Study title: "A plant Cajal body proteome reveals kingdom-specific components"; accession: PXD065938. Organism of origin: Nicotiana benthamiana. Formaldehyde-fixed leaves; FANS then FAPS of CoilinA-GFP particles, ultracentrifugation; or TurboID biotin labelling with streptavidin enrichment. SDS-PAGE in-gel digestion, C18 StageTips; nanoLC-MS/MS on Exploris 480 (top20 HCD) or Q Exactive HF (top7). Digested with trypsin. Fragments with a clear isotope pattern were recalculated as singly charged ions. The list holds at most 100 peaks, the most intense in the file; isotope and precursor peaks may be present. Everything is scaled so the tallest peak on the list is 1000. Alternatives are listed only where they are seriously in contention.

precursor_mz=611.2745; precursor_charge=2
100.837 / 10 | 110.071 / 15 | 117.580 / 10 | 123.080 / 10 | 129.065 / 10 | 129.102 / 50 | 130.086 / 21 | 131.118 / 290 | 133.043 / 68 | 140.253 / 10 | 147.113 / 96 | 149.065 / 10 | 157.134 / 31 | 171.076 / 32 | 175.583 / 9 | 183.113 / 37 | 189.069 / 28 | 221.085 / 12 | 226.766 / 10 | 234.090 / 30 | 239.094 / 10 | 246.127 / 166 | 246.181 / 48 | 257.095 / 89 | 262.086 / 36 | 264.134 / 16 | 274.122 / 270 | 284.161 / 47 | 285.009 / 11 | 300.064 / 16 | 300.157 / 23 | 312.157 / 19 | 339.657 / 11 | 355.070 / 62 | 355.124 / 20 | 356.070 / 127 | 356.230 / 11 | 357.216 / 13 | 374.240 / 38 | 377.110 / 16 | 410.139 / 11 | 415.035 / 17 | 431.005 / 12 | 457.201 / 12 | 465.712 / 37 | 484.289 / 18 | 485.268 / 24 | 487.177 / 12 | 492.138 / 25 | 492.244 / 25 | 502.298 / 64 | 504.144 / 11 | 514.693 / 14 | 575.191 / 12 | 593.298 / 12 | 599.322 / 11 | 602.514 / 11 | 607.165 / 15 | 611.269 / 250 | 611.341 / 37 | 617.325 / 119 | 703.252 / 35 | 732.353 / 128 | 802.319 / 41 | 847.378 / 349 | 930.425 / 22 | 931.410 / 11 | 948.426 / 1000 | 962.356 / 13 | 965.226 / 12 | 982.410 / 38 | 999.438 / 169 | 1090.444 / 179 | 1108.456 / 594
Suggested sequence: IC[Carbamidomethyl]TDDDQQVK (99%)
Mods: carbamidomethylation on C2
Chemical formula: C48H80N14O21S
Theoretical neutral mass: 1220.5343 Da
Error: +0.1 ppm
Bond coverage: 9 of 9
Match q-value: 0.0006
Neutral mass: 1220.534 Da
Stretches of unproven order: none
Peak labels:
y1	147.113
y2	246.181
y3	374.240
y4	502.298
y5	617.325
y6	732.353
y7	847.378
y8	948.426
y9	1108.456
b2	274.122
y1-H2O	129.102
y1-NH3	130.086
y3-H2O	356.230
y3-NH3	357.216
y4-H2O	484.289
y4-NH3	485.268
y8-H2O^2	465.712
y9-H2O	1090.444
a2	246.127
int. C[Carbamidomethyl]T-CO	234.090
int. C[Carbamidomethyl]T	262.086
int. C[Carbamidomethyl]TD	377.110
int. DDQQ	487.177
int. C[Carbamidomethyl]TDD	492.138
immonium C(cam)	133.043